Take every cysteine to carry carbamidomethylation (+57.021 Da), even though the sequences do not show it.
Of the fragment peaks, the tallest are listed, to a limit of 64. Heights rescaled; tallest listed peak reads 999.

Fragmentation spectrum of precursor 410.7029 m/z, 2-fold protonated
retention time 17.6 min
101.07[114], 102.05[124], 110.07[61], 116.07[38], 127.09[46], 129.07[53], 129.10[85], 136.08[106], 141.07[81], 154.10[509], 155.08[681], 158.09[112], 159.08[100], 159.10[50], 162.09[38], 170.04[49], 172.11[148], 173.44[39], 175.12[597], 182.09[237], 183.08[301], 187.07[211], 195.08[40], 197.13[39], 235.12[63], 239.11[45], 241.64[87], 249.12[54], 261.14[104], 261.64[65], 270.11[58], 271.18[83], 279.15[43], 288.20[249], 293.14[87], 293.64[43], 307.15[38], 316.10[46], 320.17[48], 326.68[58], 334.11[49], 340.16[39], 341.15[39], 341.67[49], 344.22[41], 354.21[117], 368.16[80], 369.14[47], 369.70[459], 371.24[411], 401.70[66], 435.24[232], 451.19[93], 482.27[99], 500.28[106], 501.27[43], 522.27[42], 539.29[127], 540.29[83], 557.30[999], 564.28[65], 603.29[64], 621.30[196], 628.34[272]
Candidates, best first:
1. QAGEM(ox)IR - 99%
Modified residues: oxidation on M5
Chemical formula: C32H57N11O12S
Error: +0.4 ppm
Explained intensity: 52%
Backbone bonds with an ion: 5 of 6
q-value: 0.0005
Source protein: Inositol monophosphatase 1 (Impa1, O55023)
Protein positions: 18-24
Species: Mus musculus
Residues whose order the peaks leave open: Q1-A2
Identified fragments: 101.07 a(1); 102.05 Imm-E; 158.09 y(1)-NH3; 172.11 a(2); 175.12 y(1); 182.09 b(2)-H2O; 183.08 b(2)-NH3; 239.11 b(3)-H2O; 271.18 y(2)-NH3; 288.20 y(2); 334.11 internal GEM(ox); 368.16 b(4)-H2O; 369.14 b(4)-NH3; 371.24 y(3)-CH4SO; 401.70 precursor-H2O++; 435.24 y(3); 500.28 y(4)-CH4SO; 557.30 y(5)-CH4SO; 564.28 y(4); 603.29 y(5)-H2O; 621.30 y(5); 628.34 y(6)-CH4SO

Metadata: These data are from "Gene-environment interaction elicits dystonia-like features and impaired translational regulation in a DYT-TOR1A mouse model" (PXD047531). The sample was sourced from Mus musculus. Cleaved with trypsin. MS/MS on Orbitrap Fusion, fragmentation by HCD.